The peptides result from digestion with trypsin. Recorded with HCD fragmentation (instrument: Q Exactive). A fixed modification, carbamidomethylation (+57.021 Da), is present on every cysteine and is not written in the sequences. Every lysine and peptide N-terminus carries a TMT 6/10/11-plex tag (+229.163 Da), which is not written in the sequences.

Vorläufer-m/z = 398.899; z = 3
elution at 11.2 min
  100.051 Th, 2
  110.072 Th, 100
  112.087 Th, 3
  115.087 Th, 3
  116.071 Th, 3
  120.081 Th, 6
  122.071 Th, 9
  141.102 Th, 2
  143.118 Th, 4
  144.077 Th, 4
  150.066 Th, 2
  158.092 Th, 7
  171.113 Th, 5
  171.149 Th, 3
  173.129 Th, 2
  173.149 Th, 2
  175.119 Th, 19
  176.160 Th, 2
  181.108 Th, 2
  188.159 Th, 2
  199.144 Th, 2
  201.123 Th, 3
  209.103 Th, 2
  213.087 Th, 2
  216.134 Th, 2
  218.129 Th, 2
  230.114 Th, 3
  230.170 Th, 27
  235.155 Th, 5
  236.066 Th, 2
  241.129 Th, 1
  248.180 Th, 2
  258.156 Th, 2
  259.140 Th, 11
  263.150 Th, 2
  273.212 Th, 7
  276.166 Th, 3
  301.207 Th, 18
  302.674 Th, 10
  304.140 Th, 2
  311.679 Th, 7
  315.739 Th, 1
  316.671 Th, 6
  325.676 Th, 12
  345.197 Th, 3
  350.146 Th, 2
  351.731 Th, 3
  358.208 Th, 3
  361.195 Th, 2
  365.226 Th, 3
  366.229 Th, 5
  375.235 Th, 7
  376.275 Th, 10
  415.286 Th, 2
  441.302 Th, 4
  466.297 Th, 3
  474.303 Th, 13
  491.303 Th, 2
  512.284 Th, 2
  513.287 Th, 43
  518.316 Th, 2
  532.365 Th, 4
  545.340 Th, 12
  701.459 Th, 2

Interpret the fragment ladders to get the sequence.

In neutral form, the 3+ precursor at m/z 398.899 has a mass of 1193.675 Da.

y series from the C-terminal end, starting value H2O + H+ (19.018):
y1 175.119: +156.101 = R
y2 276.166: +101.047 = T
y3 375.235: +99.069 = V
y4 474.303: +99.068 = V
y5 545.340: +71.037 = A
From the final y ion to the whole peptide (MH+): 649.34 = a stretch of undetermined residues

b-ion ladder, read starting at the N-terminus, from a single proton (1.007):
b1 301.207: +300.200 = A with the terminal +229.16
b3 513.287: +212.080 = maybe D + P; order not shown

b 513.287 plus y 545.340 differs from the neutral mass plus two protons by 137.06 = H

From these steps alone: A[gap 212.080]HAVVTR.

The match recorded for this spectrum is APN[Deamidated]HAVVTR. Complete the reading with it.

212.080 Da is PN[Deamidated], whose residues add up to 212.080.
The peptide's calculated mass is 1193.672 Da.

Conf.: 98%
Assignments: 175.119 [y1] | 276.166 [y2] | 375.235 [y3] | 474.303 [y4] | 545.340 [y5] | 301.207 [b1] | 513.287 [b3] | 325.676 [b4(2+)] | 361.195 [b5(2+)] | 158.092 [y1-17] | 258.156 [y2-18] | 259.140 [y2-17] | 358.208 [y3-17] | 316.671 [b4-18(2+)] | 273.212 [a1] | 143.118 [AV-28 internal] | 171.113 [AV internal] | 171.149 [VV-28 internal] | 173.129 [VT-28 internal] | 181.108 [HA-28 internal] | 199.144 [VV internal] | 201.123 [VT internal] | 209.103 [HA internal] | 213.087 [PN[Deamidated] internal] | 350.146 [PN[Deamidated]H internal] | 110.072 [imm(H)] | 112.087 [imm(R-17)] | 230.170 [cleaved tag]